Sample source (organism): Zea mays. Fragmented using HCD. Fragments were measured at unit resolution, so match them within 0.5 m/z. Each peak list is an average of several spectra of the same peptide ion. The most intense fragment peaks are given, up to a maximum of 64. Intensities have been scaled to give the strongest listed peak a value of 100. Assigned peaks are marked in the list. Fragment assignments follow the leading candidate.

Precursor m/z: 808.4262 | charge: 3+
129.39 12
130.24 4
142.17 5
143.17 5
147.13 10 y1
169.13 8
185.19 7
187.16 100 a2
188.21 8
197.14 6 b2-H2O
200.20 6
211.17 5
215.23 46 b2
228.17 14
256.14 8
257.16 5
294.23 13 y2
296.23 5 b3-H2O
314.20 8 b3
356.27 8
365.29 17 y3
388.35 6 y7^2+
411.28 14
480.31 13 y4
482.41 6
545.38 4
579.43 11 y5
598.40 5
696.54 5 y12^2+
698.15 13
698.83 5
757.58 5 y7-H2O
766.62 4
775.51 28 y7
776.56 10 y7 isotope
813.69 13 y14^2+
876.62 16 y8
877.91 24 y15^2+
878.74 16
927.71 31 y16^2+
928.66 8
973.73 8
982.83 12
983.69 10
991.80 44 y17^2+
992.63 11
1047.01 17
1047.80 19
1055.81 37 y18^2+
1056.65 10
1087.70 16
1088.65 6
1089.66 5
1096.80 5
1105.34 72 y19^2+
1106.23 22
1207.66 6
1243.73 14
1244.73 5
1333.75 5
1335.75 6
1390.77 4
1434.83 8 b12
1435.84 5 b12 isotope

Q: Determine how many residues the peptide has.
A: The peptide is 21 residues long.

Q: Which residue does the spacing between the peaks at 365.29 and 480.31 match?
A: With a residue mass of 115.03, aspartate (D) matches the gap of 115.02.

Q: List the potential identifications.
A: TIVQQVEAYRDMITPVVDAFK
Confidence: 99%

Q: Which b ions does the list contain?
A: b2, b3 and b12.

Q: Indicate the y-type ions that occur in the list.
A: y1, y2, y3, y4, y5, y7, y8, y12, y14, y15, y16, y17, y18 and y19.